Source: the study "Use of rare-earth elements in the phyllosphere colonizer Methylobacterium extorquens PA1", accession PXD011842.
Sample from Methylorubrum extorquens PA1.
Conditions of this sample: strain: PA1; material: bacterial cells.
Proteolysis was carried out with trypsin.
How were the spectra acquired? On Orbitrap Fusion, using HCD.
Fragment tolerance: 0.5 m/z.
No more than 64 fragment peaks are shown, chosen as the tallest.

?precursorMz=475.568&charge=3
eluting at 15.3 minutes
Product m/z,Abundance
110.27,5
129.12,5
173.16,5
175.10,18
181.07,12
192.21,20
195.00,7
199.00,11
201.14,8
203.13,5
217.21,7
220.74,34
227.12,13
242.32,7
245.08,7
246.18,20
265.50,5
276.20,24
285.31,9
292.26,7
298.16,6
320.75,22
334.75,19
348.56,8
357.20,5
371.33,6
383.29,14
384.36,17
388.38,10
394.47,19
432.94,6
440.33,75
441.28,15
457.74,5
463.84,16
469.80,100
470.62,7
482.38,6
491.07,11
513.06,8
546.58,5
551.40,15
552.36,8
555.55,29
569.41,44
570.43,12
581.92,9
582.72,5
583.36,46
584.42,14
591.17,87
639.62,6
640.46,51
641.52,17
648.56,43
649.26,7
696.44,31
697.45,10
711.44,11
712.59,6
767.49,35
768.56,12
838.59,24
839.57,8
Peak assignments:
175.10  y1+
246.18  y2+
383.29  y3+
192.21  y3++
440.33  y4+
220.74  y4++
569.41  y5+
285.31  y5++
640.46  y6+
320.75  y6++
711.44  y7+
491.07  y9++
555.55  y10++
591.17  y11++
648.56  y12++
245.08  b2+
551.40  y5-H2O+
227.12  b2-H2O+
298.16  b3-H2O+
583.36  b5-H2O+
384.36  b7-H2O++
217.21  a2+
469.80  prec-H2O+++
110.27  Imm-H
441.28  y4+ iso1
570.43  y5+ iso1
584.42  b5-H2O+ iso1
641.52  y6+ iso1
712.59  y7+ iso1
Rank 1: EDAERIAAEGHAR 0.99
Mods: none
Molecular formula: C57H93N21O22
Explained intensity: 67%
Bond coverage: 11 of 12
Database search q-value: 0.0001
From protein: ATP synthase subunit b 1 (atpF1, A9VYW7)
Protein positions: 81-93
Organism: Methylorubrum extorquens
Observed mass: 1423.682 Da